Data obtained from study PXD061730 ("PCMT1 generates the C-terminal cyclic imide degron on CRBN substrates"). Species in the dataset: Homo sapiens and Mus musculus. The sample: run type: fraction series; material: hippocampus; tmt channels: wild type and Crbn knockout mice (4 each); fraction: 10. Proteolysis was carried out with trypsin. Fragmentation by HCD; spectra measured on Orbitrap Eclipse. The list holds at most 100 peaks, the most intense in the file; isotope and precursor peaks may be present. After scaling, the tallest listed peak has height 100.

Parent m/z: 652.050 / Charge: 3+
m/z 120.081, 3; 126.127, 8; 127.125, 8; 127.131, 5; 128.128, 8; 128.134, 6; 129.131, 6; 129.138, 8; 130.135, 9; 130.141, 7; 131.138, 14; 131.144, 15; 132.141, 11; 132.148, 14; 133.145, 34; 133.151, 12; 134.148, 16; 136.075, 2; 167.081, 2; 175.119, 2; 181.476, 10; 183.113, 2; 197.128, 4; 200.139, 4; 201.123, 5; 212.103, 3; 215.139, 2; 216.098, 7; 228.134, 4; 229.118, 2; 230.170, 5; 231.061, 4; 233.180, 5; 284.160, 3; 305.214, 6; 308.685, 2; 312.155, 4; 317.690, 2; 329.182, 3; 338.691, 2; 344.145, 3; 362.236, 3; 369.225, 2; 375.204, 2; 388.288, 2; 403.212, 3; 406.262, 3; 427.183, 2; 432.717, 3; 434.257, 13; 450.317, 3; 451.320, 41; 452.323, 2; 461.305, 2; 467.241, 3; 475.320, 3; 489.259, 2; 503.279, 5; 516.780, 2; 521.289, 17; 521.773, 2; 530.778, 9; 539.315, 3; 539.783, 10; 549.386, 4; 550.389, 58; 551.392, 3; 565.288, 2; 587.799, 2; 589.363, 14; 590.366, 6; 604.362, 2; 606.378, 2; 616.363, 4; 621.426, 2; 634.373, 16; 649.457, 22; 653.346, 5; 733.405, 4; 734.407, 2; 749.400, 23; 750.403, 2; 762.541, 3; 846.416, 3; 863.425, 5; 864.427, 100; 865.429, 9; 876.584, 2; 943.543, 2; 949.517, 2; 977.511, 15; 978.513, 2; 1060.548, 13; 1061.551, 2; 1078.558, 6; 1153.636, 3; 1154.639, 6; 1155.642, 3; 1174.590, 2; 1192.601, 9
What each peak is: y1 +K(+304.21) at 451.32; y2 +V at 550.39; y3 +V at 649.46; y4 +L at 762.54; y5 +N at 876.58; b1 +(+304.21)-E at 434.26; b2 +S at 521.29; b3 +L at 634.37; b4 +D at 749.40; b5 +D at 864.43; b6 +L at 977.51; b7 +T at 1078.56; b8 +N at 1192.60; b2-H2O at 503.28; b3-H2O at 616.36; b5-H2O at 846.42; b7-H2O at 1060.55; b8-H2O at 1174.59; a1 at 406.26; a3 at 606.38; a6 at 949.52; internal SL-H2O at 183.11; internal LT-H2O at 197.13; internal NL-CO at 200.14; internal SL at 201.12; internal LT at 215.14; internal TN at 216.10; internal NL at 228.13; internal LD at 229.12; internal DD at 231.06; internal LTN at 329.18; internal LDD at 344.15; cleaved tag at 305.21; reporter at 126.13; reporter at 127.13; reporter at 127.13; reporter at 128.13; reporter at 128.13; reporter at 129.13; reporter at 129.14; reporter at 130.14; reporter at 130.14; reporter at 131.14; reporter at 131.14; reporter at 132.14; reporter at 132.15; reporter at 133.15; reporter at 133.15; reporter at 134.15; y1 M+1 at 452.32; y2 M+1 at 551.39; b4 M+1 at 750.40; b5 M+1 at 865.43; b6 M+1 at 978.51; b7-H2O M+1 at 1061.55
Possible identities:
1. (+304.21)-ESLDDLTNLVVK(+304.21): very strong
Chemical formula: C74[13C]14H150N16[15N]4O28; Share of listed intensity explained: 79%; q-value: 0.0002; Observed mass: 1953.128 Da; Residues the ladder does not order: none